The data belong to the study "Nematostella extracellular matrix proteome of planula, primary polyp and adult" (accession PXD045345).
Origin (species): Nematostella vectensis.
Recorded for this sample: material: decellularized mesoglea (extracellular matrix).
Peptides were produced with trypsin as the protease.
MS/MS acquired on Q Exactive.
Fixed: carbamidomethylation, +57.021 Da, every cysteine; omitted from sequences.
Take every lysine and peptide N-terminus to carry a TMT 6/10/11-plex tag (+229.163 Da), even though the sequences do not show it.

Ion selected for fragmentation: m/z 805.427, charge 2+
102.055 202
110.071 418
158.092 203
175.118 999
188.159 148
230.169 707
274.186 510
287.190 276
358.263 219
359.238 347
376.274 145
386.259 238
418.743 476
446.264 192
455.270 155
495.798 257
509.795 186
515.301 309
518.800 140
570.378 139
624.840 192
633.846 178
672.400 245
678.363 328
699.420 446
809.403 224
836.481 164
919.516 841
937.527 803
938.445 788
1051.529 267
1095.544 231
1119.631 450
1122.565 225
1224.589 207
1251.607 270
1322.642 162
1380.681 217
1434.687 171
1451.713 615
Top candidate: GVEYMELAEALR
P(correct): 99%
Modified residues: only the fixed ones; Calculated mass: 1608.8384 Da; Intensity explained: 49%; Cleavages seen: 11 of 11; Protein: Cytoplasmic dynein 2 heavy chain 1 (NEMVEDRAFT_v1g244113, A7SBE7); Protein positions: 1941-1952; Organism: Nematostella vectensis; Measured neutral mass: 1608.839 Da
Matched peaks:
102.055 202 imm. E
110.071 418 none
158.092 203 y1-NH3
175.118 999 y1
188.159 148 none
230.169 707 cleaved tag
274.186 510 none
287.190 276 b1
358.263 219 a2
359.238 347 y3
376.274 145 none
386.259 238 b2
418.743 476 none
446.264 192 none
455.270 155 none
495.798 257 none
509.795 186 none
515.301 309 b3
518.800 140 none
570.378 139 none
624.840 192 none
633.846 178 none
672.400 245 y6
678.363 328 b4
699.420 446 none
809.403 224 b5
836.481 164 none
919.516 841 none
937.527 803 none
938.445 788 b6
1051.529 267 b7
1095.544 231 y9
1119.631 450 none
1122.565 225 b8
1224.589 207 y10
1251.607 270 b9
1322.642 162 b10
1380.681 217 none
1434.687 171 none
1451.713 615 none